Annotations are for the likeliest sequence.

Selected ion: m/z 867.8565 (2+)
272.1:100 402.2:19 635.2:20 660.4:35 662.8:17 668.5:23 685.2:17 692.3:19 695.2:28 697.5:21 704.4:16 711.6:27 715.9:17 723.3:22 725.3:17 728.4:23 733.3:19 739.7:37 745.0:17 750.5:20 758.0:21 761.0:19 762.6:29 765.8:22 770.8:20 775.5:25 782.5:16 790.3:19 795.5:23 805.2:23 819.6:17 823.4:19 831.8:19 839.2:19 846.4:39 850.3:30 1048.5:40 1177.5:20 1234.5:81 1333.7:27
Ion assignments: y2 +PR = 272.1; y6 = 660.4; y7 +D = 775.5; y8 +A = 846.4; y10 +SD = 1048.5; y11 +E = 1177.5; y12 +G = 1234.5; y13 +V = 1333.7; b5 = 402.2
Best hit: GGSEAVGESDADGDTDPR (very high)
Theoretical neutral mass: 1733.6976 Da; Error: +0.5 ppm; Observed mass: 1733.698 Da

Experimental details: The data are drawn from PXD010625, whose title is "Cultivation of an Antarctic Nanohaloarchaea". Conditions of this sample: run type: fraction series; organism: Candidatus Nanohaloarchaeum antarcticus with Halorubrum lacusprofundi (enrichment co-culture); material: cells (whole cell protein extract); extract: SDS-PAGE gel slice, in-gel trypsin digest; fraction: gel slice 95-175 kDa. Digestion was done with trypsin. The instrument was Orbitrap Fusion Lumos. Low-resolution MS/MS; allow 0.5 m/z on fragment masses.